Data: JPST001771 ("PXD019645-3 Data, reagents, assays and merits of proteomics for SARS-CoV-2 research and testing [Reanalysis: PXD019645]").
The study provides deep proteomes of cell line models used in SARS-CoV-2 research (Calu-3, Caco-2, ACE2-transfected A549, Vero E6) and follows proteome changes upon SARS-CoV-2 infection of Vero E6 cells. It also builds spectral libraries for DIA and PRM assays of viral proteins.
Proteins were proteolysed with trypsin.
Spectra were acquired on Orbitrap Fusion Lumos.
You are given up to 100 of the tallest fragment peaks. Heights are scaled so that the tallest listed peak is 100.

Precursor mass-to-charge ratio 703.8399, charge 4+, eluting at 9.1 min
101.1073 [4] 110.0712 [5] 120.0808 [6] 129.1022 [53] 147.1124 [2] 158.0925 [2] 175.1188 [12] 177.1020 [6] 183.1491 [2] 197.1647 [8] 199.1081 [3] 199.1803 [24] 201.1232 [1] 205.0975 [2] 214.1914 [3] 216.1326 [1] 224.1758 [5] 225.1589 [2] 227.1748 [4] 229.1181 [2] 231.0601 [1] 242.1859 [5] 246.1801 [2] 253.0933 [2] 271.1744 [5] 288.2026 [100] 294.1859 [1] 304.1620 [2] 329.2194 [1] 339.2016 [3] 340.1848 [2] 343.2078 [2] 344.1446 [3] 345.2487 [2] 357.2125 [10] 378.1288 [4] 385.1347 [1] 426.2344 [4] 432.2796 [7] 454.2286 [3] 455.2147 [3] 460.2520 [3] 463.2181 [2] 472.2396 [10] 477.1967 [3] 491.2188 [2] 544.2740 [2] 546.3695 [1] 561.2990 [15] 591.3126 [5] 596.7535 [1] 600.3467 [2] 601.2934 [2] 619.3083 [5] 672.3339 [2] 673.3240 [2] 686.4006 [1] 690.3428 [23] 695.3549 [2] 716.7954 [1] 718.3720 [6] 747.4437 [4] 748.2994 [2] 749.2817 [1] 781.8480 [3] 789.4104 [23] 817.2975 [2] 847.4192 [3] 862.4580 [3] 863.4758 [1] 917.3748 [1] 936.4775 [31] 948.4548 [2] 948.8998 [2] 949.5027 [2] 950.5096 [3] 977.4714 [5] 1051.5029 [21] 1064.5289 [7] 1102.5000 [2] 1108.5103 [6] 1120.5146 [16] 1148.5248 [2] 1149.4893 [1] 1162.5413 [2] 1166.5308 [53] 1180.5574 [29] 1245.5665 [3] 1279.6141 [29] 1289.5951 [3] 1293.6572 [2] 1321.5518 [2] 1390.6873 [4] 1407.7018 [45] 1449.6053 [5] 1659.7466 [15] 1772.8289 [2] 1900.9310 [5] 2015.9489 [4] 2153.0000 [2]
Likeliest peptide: GFENVIHDKLPLQESEEEEREER
Assignment confidence: 90%
Not ruled out: n/a
Modifications: none
Chemical formula: C119H186N34O45
Precursor error: -0.2 ppm
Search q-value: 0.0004
Measured neutral mass: 2811.330 Da
What each peak is: 101.1073 immonium K; 110.0712 immonium H; 120.0808 immonium F; 158.0925 y1-NH3; 175.1188 y1; 177.1020 a2; 205.0975 b2; 304.1620 y2; 596.7535 y9^2+; 716.7954 y11-NH3^2+; 781.8480 y12^2+; 1321.5518 y10; 1449.6053 y11; 1659.7466 y13; 1772.8289 y14; 1900.9310 y15; 2015.9489 y16; 2153.0000 y17